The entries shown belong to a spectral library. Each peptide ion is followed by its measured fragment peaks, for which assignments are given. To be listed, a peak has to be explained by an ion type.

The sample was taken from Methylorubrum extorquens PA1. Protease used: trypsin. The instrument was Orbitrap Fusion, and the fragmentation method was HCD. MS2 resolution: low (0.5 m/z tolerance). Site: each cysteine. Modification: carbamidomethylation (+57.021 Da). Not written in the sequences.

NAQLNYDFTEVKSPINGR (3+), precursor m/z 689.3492
```text
#1 136.2 / 15 (immonium Y)
#2 158.1 / 57 (a2)
#3 169.2 / 12 (b2-NH3)
#4 186.0 / 19 (b2)
#5 297.1 / 15 (b3-NH3)
#6 314.2 / 38 (b3)
#7 427.2 / 8 (b4)
#8 551.2 / 26 (y10^2)
#9 556.2 / 37 (y5)
#10 557.3 / 15 (y5+i)
#11 624.6 / 37 (y11^2)
#12 643.4 / 47 (y6)
#13 682.0 / 63 (y12^2)
#14 683.4 / 15 (prec-H2O^3)
#15 763.6 / 28 (y13^2)
#16 771.7 / 33 (y7)
#17 772.7 / 9 (y7+i)
#18 820.7 / 74 (y14^2)
#19 870.5 / 26 (y8)
#20 871.6 / 11 (y8+i)
#21 877.3 / 100 (y15^2)
#22 941.3 / 24 (y16^2)
#23 1100.6 / 13 (y10)
#24 1247.7 / 8 (y11)
```
Match confidence: confident, 99%

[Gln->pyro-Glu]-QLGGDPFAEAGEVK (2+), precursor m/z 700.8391
```text
#1 120.3 / 8 (immonium F)
#2 129.1 / 10 (y1-H2O)
#3 147.2 / 15 (y1)
#4 197.2 / 8 (a2)
#5 225.2 / 12 (b2)
#6 246.1 / 20 (y2)
#7 254.1 / 11 (a3)
#8 282.0 / 10 (b3)
#9 311.2 / 14 (a4)
#10 339.1 / 16 (b4)
#11 432.3 / 22 (y4)
#12 436.1 / 10 (b5-H2O)
#13 454.2 / 44 (b5)
#14 474.3 / 91 (y9^2)
#15 503.2 / 29 (y5)
#16 551.2 / 14 (b6)
#17 632.3 / 38 (y6)
#18 633.3 / 7 (y6+i)
#19 698.4 / 14 (b7)
#20 703.5 / 85 (y7)
#21 704.5 / 11 (y7+i)
#22 850.5 / 19 (y8)
#23 851.3 / 10 (y8+i)
#24 947.6 / 100 (y9)
#25 948.6 / 18 (y9+i)
```
Match confidence: confident, 99%

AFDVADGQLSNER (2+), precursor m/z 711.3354
```text
#1 120.2 / 19 (immonium F)
#2 175.1 / 7 (y1)
#3 191.1 / 35 (a2)
#4 219.1 / 37 (b2)
#5 286.2 / 15 (y2-H2O)
#6 304.1 / 7 (y2)
#7 316.1 / 8 (b3-H2O)
#8 334.1 / 98 (b3)
#9 418.2 / 6 (y3)
#10 433.2 / 11 (b4)
#11 505.3 / 27 (y4)
#12 618.4 / 41 (y5)
#13 702.6 / 19 (prec-H2O^2)
#14 746.4 / 9 (y6)
#15 803.5 / 62 (y7)
#16 804.4 / 13 (b8)
#17 918.5 / 44 (y8)
#18 919.5 / 10 (y8+i)
#19 989.6 / 100 (y9)
#20 990.5 / 36 (y9+i)
#21 1088.6 / 17 (y10)
#22 1089.6 / 10 (y10+i)
#23 1203.7 / 18 (y11)
```
Match confidence: confident, 99%

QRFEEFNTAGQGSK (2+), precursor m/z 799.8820
```text
#1 129.1 / 7 (y1-H2O)
#2 147.2 / 3 (y1)
#3 216.3 / 2 (y2-H2O)
#4 234.2 / 4 (y2)
#5 285.2 / 3 (b2)
#6 291.1 / 10 (y3)
#7 401.3 / 3 (y4-H2O)
#8 419.2 / 3 (y4)
#9 476.3 / 13 (y5)
#10 477.1 / 2 (y5+i)
#11 547.4 / 5 (y6)
#12 561.3 / 4 (b4)
#13 648.3 / 5 (y7)
#14 690.4 / 5 (b5)
#15 762.5 / 3 (y8)
#16 791.3 / 100 (prec-H2O^2)
#17 909.5 / 3 (y9)
#18 951.5 / 3 (b7)
#19 1024.6 / 3 (a8)
#20 1038.5 / 3 (y10)
#21 1052.6 / 3 (b8)
#22 1095.6 / 3 (a9)
#23 1105.6 / 3 (b9-H2O)
#24 1123.6 / 8 (b9)
#25 1124.5 / 4 (b9+i)
#26 1167.6 / 2 (y11)
#27 1180.6 / 4 (b10)
#28 1181.7 / 3 (b10+i)
#29 1308.6 / 7 (b11)
#30 1309.6 / 3 (b11+i)
#31 1314.6 / 4 (y12)
#32 1365.8 / 2 (b12)
```
Match confidence: probable, 95%

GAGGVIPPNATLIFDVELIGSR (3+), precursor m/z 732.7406
```text
#1 120.2 / 10 (immonium F)
#2 129.2 / 4 (b2)
#3 175.1 / 8 (y1)
#4 186.1 / 5 (b3)
#5 243.1 / 11 (b4)
#6 262.1 / 7 (y2)
#7 319.2 / 43 (y3)
#8 342.1 / 45 (b5)
#9 432.2 / 30 (y4)
#10 437.3 / 11 (b6-H2O)
#11 455.3 / 38 (b6)
#12 456.3 / 7 (b6+i)
#13 545.4 / 26 (y5)
#14 546.3 / 9 (y5+i)
#15 674.4 / 24 (y6)
#16 675.5 / 11 (y6+i)
#17 773.5 / 24 (y7)
#18 871.8 / 100 (y16^2)
#19 888.5 / 24 (y8)
#20 889.6 / 11 (y8+i)
#21 1035.6 / 30 (y9)
#22 1036.7 / 15 (y9+i)
#23 1048.6 / 10 (b12)
#24 1148.8 / 10 (y10)
#25 1161.7 / 5 (b13)
#26 1261.8 / 5 (y11)
```
Match confidence: confident, 99%